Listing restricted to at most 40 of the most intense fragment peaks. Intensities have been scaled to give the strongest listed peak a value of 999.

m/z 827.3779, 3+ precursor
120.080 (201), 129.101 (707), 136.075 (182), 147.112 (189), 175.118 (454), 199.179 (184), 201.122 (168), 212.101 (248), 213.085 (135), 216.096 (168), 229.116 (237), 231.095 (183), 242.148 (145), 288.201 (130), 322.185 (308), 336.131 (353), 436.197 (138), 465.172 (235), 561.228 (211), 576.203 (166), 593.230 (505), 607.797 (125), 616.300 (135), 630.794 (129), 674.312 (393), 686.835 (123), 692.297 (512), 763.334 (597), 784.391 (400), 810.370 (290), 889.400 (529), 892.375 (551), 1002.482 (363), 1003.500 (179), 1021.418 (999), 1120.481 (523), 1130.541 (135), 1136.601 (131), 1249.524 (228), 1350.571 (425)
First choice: KMDADLSQLQTEVEEAVQ[Deamidated]EC[Carbamidomethyl]R (very high)
Calculated monoisotopic mass: 2479.1207 Da
Explained intensity: 66%
Protein match: Myosin-7 (MYH7, P12883)
Organism: Homo sapiens
Interpreted peaks: 1021.418 = y(8), 763.334 = y(6), 892.375 = y(7), 889.400 = b(8), 1120.481 = y(9), 692.297 = y(5), 593.230 = y(4), 175.118 = y(1), 1350.571 = y(11), 674.312 = b(6), 1002.482 = b(9), 229.116 = internal DL, 1249.524 = y(10), 561.228 = b(5), 231.095 = internal TE, 216.096 = internal SQ, 201.122 = internal LS, 576.203 = y(4)-NH3, 242.148 = internal QL, 436.197 = b(8)-H2O++, 213.085 = internal TE-H2O, 616.300 = b(11)++, 1130.541 = b(10)

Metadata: Source organism: Homo sapiens. The proteins were cleaved with trypsin. Note that fragmentation was by HCD.